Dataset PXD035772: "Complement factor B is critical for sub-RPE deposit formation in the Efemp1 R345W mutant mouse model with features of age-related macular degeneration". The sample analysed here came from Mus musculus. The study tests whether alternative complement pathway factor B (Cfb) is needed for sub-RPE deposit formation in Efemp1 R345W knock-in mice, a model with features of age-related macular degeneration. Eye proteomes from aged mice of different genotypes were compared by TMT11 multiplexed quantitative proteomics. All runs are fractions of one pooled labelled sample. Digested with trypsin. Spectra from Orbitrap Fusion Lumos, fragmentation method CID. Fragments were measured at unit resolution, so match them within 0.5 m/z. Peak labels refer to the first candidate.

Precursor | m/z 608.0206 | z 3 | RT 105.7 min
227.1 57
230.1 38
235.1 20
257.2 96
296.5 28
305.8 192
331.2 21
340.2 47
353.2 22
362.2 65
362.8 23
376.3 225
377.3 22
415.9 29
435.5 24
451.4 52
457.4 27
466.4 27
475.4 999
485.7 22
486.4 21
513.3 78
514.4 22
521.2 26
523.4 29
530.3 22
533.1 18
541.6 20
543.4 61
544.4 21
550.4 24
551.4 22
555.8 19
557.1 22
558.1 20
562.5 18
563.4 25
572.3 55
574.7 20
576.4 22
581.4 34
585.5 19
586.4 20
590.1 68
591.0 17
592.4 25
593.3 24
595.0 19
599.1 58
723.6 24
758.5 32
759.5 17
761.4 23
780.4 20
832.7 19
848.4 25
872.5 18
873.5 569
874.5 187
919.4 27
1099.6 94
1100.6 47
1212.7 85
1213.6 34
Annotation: 376.3 is y(1) | 513.3 is y(2) | 257.2 is y(2)^2+ | 305.8 is y(3)^2+ | 723.6 is y(4) | 475.4 is y(6)^2+ | 331.2 is b(1) | 543.4 is b(3) | 758.5 is b(5) | 873.5 is b(6) | 1099.6 is b(8) | 550.4 is b(8)^2+ | 1212.7 is b(9) | 592.4 is y(3)-18 | 377.3 is y(1) iso1 | 514.4 is y(2) iso1 | 544.4 is b(3) iso1 | 759.5 is b(5) iso1 | 874.5 is b(6) iso1 | 1100.6 is b(8) iso1 | 1213.6 is b(9) iso1
Putative peptide: [+229.1629]-TIVSQDPELPHK[+229.1629]
P(correct): 99%
Lower-ranked matches: none
Calculated monoisotopic mass: 1821.0402 Da | Error: -0.1 ppm | Intensity explained: 70% | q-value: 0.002 | Protein: Cadherin-1 (Cdh1, P09803) | Protein positions: 305-316 | Species: Mus musculus | Observed mass: 1821.040 Da | Termini: one end was not made by the enzyme